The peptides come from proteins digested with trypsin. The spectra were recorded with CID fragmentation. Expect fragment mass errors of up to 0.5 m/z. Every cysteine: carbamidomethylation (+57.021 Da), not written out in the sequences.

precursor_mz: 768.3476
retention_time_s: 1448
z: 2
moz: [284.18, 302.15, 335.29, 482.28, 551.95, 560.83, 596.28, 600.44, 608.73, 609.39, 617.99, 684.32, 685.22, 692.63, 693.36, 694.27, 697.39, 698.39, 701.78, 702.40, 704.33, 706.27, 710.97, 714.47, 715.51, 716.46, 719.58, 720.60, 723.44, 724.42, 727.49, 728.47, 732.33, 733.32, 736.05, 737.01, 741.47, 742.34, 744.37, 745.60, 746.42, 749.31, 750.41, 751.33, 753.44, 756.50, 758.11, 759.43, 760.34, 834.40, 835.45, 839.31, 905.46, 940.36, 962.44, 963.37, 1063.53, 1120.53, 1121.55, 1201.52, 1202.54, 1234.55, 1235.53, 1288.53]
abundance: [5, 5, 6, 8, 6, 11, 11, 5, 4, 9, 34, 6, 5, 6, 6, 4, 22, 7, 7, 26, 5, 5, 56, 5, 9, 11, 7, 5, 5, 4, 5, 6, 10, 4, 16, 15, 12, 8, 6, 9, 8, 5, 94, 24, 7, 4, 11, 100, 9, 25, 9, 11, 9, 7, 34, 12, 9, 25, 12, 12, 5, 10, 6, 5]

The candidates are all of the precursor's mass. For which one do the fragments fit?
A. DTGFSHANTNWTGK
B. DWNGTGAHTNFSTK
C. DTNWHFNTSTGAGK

DWNGTGAHTNFSTK, candidate B.

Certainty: confident
Ion assignments:
* 335.29 = y3
* 482.28 = y4
* 596.28 = y5
* 697.39 = y6
* 834.40 = y7
* 905.46 = y8
* 962.44 = y9
* 1063.53 = y10
* 1120.53 = y11
* 560.83 = y11(2+)
* 1234.55 = y12
* 617.99 = y12(2+)
* 710.97 = y13(2+)
* 302.15 = b2
* 839.31 = b8
* 940.36 = b9
* 1201.52 = b11
* 1288.53 = b12
* 284.18 = b2-H2O
* 684.32 = b7-H2O
* 759.43 = precursor-H2O(2+)
* 698.39 = y6+i
* 835.45 = y7+i
* 963.37 = y9+i
* 1121.55 = y11+i
* 1202.54 = b11+i
* 1235.53 = y12+i